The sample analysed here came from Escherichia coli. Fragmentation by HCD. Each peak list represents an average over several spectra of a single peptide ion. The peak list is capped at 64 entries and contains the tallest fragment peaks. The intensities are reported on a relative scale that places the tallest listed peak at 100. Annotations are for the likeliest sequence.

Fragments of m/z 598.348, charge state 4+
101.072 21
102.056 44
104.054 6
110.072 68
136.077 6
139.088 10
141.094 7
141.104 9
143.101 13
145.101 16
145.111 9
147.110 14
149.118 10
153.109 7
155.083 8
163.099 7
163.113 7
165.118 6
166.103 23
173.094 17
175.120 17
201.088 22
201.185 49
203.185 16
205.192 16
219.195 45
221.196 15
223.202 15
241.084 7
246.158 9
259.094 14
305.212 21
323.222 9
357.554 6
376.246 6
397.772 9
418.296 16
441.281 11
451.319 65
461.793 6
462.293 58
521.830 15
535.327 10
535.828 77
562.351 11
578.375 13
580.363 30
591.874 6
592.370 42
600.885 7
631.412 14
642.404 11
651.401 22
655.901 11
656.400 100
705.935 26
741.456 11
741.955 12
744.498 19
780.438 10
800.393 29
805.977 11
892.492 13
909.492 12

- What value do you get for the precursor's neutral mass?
  2389.363 Da, i.e. (m/z − 1.00728) × 4.

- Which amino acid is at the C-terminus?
  Lysine (K).

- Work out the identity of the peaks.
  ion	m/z
y1 +K[+304.2054]	451.319
y2 +E	580.363
y3 +A	651.401
y4 +E	780.438
y5 +E	909.492
b2^2 +[+304.2054]-GK[+304.2054]	397.772
b3^2 +E	462.293
b4^2 +F	535.828
b5^2 +I	592.370
b6^2 +Q	656.400
b7^2 +V	705.935
b8^2 +A	741.456
b9^2 +E	805.977
y2-H2O	562.351
immonium Q	101.072
immonium E	102.056
tag ion	305.212
b8^2 isotope	741.955

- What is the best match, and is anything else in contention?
  [+304.2054]-GK[+304.2054]EFIQVAEEAEK[+304.2054] - 0.99

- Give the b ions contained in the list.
  b2, b3, b4, b5, b6, b7, b8 and b9.

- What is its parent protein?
  Phosphoserine aminotransferase (serC, P23721), residues 43 to 55.